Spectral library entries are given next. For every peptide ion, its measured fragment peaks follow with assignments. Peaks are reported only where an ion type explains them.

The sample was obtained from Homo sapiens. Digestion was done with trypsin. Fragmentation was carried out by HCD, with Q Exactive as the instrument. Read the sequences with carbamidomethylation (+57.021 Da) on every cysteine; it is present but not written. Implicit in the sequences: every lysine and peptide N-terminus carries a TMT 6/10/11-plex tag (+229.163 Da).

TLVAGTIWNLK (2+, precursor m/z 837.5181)
[
#1 159.092 (10) <imm(W)>
#2 230.170 (100) <cleaved tag>
#3 301.129 (4) <int WN>
#4 303.223 (12) <a1>
#5 331.218 (42) <b1>
#6 376.275 (53) <y1>
#7 416.307 (10) <a2>
#8 426.291 (5) <b2-H2O>
#9 444.302 (49) <b2>
#10 489.360 (25) <y2>
#11 515.376 (10) <a3>
#12 543.371 (40) <b3>
#13 603.403 (20) <y3>
#14 614.406 (23) <b4>
#15 671.429 (13) <b5>
#16 744.486 (7) <a6>
#17 754.465 (10) <b6-H2O>
#18 772.478 (25) <b6>
#19 789.481 (27) <y4>
#20 828.517 (4) <parent-H2O++>
#21 829.013 (6) <parent-NH3++>
#22 867.550 (14) <b7-H2O>
#23 885.564 (15) <b7>
#24 902.570 (8) <y5>
#25 1003.614 (4) <y6>
#26 1060.636 (15) <y7>
#27 1071.638 (6) <b8>
#28 1114.649 (4) <y8-NH3>
#29 1131.673 (23) <y8>
#30 1185.683 (7) <b9>
#31 1230.739 (8) <y9>
#32 1343.825 (4) <y10>
]
Confidence: near certain

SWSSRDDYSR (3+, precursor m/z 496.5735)
[
#1 136.076 (22) <imm(Y)>
#2 158.092 (25) <y1-NH3>
#3 159.091 (24) <imm(W)>
#4 175.119 (71) <y1>
#5 230.170 (100) <cleaved tag>
#6 245.124 (9) <y2-NH3>
#7 262.151 (8) <y2>
#8 289.207 (9) <a1>
#9 317.202 (5) <b1>
#10 425.214 (49) <y3>
#11 474.741 (11) <b6++>
#12 532.254 (49) <b7++>
#13 540.240 (18) <y4>
#14 590.312 (11) <b3>
#15 655.268 (18) <y5>
#16 794.343 (11) <y6-NH3>
#17 968.405 (12) <y8-NH3>
]
Confidence: near certain

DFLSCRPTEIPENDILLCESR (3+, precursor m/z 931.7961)
[
#1 120.081 (9) <imm(F)>
#2 133.043 (9) <imm(C(cam))>
#3 158.092 (15) <y1-NH3>
#4 175.119 (32) <y1>
#5 199.108 (12) <int PT>
#6 227.103 (14) <int PE>
#7 230.170 (30) <cleaved tag>
#8 245.124 (11) <y2-NH3>
#9 262.151 (74) <y2>
#10 290.081 (8) <int CE>
#11 310.139 (10) <int PTE-H2O>
#12 328.150 (9) <int PTE>
#13 341.146 (10) <int PEN>
#14 345.197 (54) <b1>
#15 456.172 (49) <int PEND>
#16 464.271 (11) <a2>
#17 492.266 (22) <b2>
#18 504.760 (30) <b6++>
#19 534.198 (9) <y4-NH3>
#20 551.224 (20) <y4>
#21 569.258 (11) <int PENDI>
#22 605.350 (28) <b3>
#23 664.311 (22) <y5>
#24 668.332 (57) <b9++>
#25 682.341 (8) <int PENDIL>
#26 692.382 (20) <b4>
#27 724.873 (42) <b10++>
#28 777.393 (25) <y6>
#29 824.420 (10) <a5>
#30 837.922 (17) <b12++>
#31 852.412 (12) <b5>
#32 890.477 (74) <y7>
#33 894.943 (9) <b13++>
#34 925.794 (11) <parent-H2O+++>
#35 943.947 (9) <b14-NH3++>
#36 952.455 (100) <b14++>
#37 991.485 (31) <b6-NH3>
#38 1008.999 (25) <b15++>
#39 1065.543 (15) <b16++>
#40 1119.544 (22) <y9>
#41 1216.588 (8) <y20-NH3++>
#42 1225.093 (29) <y20++>
#43 1248.590 (9) <y10>
#44 1318.630 (47) <b9-NH3>
#45 1335.652 (13) <b9>
#46 1345.641 (88) <y11>
#47 1448.742 (13) <b10>
#48 1458.725 (18) <y12>
#49 1785.863 (22) <y15>
]
Confidence: near certain

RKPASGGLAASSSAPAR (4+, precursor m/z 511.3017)
[
#1 141.102 (5) <int PA-CO>
#2 158.092 (8) <y1-NH3>
#3 169.097 (15) <int PA>
#4 172.108 (11) <y3++>
#5 175.119 (43) <y1>
#6 229.129 (11) <y2-NH3>
#7 230.170 (22) <cleaved tag>
#8 326.182 (47) <y3-NH3>
#9 343.209 (55) <y3>
#10 371.569 (4) <b7+++>
#11 372.269 (4) <b2++>
#12 397.218 (10) <y4-NH3>
#13 409.264 (31) <b8+++>
#14 414.246 (27) <y4>
#15 432.943 (33) <b9+++>
#16 456.620 (4) <b10+++>
#17 499.828 (4) <b5++>
#18 501.278 (58) <y5>
#19 519.827 (4) <b6-NH3++>
#20 528.340 (5) <b6++>
#21 548.338 (20) <b7-NH3++>
#22 556.850 (100) <b7++>
#23 570.299 (4) <y6-H2O>
#24 588.310 (57) <y6>
#25 604.881 (10) <b8-NH3++>
#26 605.379 (10) <b8-NH3++ 13C>
#27 613.392 (97) <b8++>
#28 648.910 (87) <b9++>
#29 675.342 (54) <y7>
#30 684.427 (24) <b10++>
#31 718.941 (11) <b11-H2O++>
#32 746.381 (23) <y8>
#33 817.418 (4) <y9>
]
Confidence: near certain